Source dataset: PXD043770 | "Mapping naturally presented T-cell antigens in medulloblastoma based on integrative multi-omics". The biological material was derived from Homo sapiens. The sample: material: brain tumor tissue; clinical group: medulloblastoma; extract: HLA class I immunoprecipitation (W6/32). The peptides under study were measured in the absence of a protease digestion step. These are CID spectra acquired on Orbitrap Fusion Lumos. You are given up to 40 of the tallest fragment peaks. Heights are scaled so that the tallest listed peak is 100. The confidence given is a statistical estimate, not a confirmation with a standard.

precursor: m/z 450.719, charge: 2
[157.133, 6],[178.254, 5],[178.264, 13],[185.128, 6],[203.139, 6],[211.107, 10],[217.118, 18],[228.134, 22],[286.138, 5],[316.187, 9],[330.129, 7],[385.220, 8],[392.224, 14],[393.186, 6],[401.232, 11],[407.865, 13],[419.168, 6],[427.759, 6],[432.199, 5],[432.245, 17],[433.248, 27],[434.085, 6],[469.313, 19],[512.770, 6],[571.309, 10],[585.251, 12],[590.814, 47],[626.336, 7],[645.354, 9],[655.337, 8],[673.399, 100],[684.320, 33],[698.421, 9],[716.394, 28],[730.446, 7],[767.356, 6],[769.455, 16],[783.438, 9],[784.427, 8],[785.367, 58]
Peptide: AEEPASVTP
ID confidence: firm, 99%
Mods: none; Elemental formula: C38H61N9O16; Calculated monoisotopic mass: 899.4236 Da; Share of listed intensity explained: 25%; Backbone bonds with an ion: 4 of 8; Organism: Homo sapiens
Annotated peaks: 217.12: y2+ | 316.19: y3+ | 330.13: b3+ | 571.31: y6+ | 585.25: b6+ | 684.32: b7+ | 767.36: b8-H2O+ | 785.37: b8+
Probably co-isolated: VAKAVTQAL (2+), giving 203.14: y2+ | 432.25: y4+ | 469.31: b5+ | 698.42: b7+ | 730.45: y7+ | 769.46: b8+